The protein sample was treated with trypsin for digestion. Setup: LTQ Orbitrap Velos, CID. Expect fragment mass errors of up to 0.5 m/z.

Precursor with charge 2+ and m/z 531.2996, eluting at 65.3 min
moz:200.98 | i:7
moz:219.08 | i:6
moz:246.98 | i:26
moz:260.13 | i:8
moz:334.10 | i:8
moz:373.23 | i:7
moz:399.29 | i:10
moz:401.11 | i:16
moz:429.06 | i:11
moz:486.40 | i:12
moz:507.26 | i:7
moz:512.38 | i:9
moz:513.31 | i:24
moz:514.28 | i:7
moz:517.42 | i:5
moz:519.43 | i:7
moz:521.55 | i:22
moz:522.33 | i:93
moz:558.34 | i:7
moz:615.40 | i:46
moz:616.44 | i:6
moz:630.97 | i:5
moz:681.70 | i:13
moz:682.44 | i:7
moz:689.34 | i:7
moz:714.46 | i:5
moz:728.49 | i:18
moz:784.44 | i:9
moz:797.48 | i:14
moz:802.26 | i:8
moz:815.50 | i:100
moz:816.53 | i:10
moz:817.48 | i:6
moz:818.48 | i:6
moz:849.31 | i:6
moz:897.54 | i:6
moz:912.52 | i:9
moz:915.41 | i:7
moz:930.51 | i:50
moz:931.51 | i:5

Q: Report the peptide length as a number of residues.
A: Residue count: 9.

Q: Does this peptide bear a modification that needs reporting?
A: No modifications to list.

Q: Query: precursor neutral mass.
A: 1060.585 Da, which is the difference m/z − 1.00728 multiplied by 2.

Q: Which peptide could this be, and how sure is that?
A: MDSLELILK (confidence 0.99)

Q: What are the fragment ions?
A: 219.08 is a2, 246.98 is b2, 260.13 is y2, 334.10 is b3, 373.23 is y3, 399.29 is y7-H2O++, 429.06 is b4-H2O, 486.40 is y4, 522.33 is precursor-H2O++, 615.40 is y5, 616.44 is y5 13C, 689.34 is b6, 728.49 is y6, 784.44 is b7-H2O, 797.48 is y7-H2O, 802.26 is b7, 815.50 is y7, 816.53 is y7 13C, 897.54 is b8-H2O, 912.52 is y8-H2O, 915.41 is b8, 930.51 is y8, 931.51 is y8 13C

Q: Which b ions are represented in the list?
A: b2, b3, b6, b7 and b8.

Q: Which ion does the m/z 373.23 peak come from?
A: The peak at m/z 373.23 comes from y3, that is, the last 3 residues (ILK), charge 1+.